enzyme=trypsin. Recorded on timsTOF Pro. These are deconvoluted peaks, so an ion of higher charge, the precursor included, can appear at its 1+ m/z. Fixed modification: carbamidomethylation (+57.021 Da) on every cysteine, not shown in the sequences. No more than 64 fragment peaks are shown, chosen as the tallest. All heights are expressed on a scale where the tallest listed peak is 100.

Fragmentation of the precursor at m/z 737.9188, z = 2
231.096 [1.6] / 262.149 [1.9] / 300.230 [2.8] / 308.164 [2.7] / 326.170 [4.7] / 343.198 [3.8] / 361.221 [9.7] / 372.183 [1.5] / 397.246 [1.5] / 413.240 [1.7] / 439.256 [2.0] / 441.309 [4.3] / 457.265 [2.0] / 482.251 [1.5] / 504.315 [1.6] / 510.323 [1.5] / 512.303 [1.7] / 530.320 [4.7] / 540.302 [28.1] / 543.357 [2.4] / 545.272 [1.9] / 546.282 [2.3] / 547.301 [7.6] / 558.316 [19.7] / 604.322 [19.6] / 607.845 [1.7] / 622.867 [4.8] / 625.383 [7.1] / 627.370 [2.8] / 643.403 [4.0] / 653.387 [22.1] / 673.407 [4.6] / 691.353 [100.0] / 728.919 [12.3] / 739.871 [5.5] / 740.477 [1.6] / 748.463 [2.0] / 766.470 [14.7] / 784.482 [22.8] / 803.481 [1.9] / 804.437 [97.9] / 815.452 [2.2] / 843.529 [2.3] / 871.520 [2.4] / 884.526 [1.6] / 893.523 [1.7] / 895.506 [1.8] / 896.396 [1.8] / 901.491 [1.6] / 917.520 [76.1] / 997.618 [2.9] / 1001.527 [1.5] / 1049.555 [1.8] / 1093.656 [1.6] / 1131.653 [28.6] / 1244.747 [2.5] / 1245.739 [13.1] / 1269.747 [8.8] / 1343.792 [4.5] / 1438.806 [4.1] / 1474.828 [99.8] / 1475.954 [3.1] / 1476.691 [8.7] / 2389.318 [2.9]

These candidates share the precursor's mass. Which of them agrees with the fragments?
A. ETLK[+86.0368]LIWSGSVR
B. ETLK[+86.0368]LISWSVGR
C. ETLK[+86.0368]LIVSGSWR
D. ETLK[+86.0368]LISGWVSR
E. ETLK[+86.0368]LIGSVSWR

D fits best. Matching b and y ions: 11 for A, 12 for B, 10 for C, 15 for D and 11 for E.

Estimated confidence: 90%
Fragment assignments: 262.15 (y2 +SR), 361.22 (y3 +V), 547.30 (y4 +W), 604.32 (y5 +G), 691.35 (y6 +S), 804.44 (y7 +I), 917.52 (y8 +L), 1131.65 (y9 +K[+86.0368]), 1244.75 (y10 +L), 622.87 (y10++), 673.41 (y11++ +T), 231.10 (b2 +ET), 558.32 (b4 +LK[+86.0368]), 784.48 (b6 +LI), 871.52 (b7 +S), 326.17 (b3-H2O), 540.30 (b4-H2O), 653.39 (b5-H2O), 766.47 (b6-H2O), 530.32 (a4), 728.92 (p-H2O++), 1474.83 (p), 441.31 (int LK[+86.0368]L)